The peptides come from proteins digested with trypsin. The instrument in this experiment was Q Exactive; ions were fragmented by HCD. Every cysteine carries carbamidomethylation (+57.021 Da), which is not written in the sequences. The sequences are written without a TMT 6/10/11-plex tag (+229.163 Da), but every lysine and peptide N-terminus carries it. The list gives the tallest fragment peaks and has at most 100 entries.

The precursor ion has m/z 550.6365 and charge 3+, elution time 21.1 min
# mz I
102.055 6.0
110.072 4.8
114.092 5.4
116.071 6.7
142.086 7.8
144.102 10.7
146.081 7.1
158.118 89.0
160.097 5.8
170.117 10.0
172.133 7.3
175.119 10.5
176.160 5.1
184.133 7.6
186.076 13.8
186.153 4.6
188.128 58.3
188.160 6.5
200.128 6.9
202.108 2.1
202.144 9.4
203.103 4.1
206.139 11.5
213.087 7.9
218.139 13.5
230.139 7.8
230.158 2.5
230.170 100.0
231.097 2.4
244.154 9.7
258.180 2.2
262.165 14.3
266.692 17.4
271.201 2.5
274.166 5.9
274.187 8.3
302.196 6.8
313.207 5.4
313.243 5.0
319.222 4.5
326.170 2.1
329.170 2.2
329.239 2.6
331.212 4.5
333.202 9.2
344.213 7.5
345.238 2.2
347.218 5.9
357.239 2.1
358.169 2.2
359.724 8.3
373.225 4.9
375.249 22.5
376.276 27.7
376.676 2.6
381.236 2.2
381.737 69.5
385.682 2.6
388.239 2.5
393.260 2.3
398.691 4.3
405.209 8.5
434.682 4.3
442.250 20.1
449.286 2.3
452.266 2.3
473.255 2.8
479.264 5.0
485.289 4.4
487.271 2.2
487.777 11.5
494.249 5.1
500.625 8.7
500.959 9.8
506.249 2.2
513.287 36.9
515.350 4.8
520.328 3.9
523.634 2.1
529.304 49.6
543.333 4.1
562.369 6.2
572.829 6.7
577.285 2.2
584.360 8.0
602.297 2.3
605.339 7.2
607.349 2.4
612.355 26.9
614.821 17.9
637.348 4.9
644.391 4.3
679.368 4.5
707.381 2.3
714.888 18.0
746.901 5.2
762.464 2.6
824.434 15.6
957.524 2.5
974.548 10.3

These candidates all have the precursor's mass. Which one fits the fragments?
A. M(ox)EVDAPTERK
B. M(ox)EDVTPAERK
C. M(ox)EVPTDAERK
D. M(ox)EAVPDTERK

Answer: D

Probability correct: 0.99
Fragment ions:
102.055,Imm-E
230.170,intact tag
258.180,y2-NH3 2+
266.692,y2 2+
331.212,y3 2+
373.225,y4-NH3 2+
376.276,y1
381.737,y4 2+
442.250,b2-CH4SO
479.264,y6-NH3 2+
487.777,y6 2+
506.249,b2
513.287,b3-CH4SO
515.350,y2-NH3
529.304,precursor-CH4SO 3+
572.829,y8 2+
577.285,b3
612.355,b4-CH4SO
637.348,y9 2+
644.391,y3-NH3
762.464,y4
824.434,b6-CH4SO
957.524,y6-NH3
974.548,y6